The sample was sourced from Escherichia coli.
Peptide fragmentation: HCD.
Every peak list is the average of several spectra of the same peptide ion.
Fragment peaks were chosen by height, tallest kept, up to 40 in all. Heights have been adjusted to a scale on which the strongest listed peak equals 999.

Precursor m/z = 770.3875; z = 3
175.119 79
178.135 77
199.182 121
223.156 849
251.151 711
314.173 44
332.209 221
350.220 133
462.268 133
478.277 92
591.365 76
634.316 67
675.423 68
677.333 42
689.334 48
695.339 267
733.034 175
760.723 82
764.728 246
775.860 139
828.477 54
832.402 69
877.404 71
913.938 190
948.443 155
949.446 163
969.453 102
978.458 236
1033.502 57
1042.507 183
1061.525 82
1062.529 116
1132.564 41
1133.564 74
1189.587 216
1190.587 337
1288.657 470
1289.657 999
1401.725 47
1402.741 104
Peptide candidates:
* DDGVEVRHIVGAIANEGDISSR - 90%
Modifications: none; Formula: C95H157N31O36; Theoretical neutral mass: 2308.1408 Da; Explained intensity: 22%; Bonds covered: 10 of 21; From protein: ATP-dependent RNA helicase DeaD (deaD, P0A9P6); Protein positions: 496-517; Species: Escherichia coli; Stretches of unproven order: D1-H8, N15-E16, G17-D18, I19-S21
Peak assignments:
175.119 79 y1
178.135 77 n/a
199.182 121 n/a
223.156 849 n/a
251.151 711 n/a
314.173 44 n/a
332.209 221 n/a
350.220 133 internal HIV
462.268 133 y4
478.277 92 n/a
591.365 76 n/a
634.316 67 y6
675.423 68 n/a
677.333 42 n/a
689.334 48 n/a
695.339 267 n/a
733.034 175 n/a
760.723 82 n/a
764.728 246 n/a
775.860 139 n/a
828.477 54 n/a
832.402 69 n/a
877.404 71 y8
913.938 190 n/a
948.443 155 y9
949.446 163 y9 isotope
969.453 102 n/a
978.458 236 n/a
1033.502 57 n/a
1042.507 183 n/a
1061.525 82 y10
1062.529 116 n/a
1132.564 41 y11
1133.564 74 n/a
1189.587 216 y12
1190.587 337 n/a
1288.657 470 y13
1289.657 999 n/a
1401.725 47 y14
1402.741 104 n/a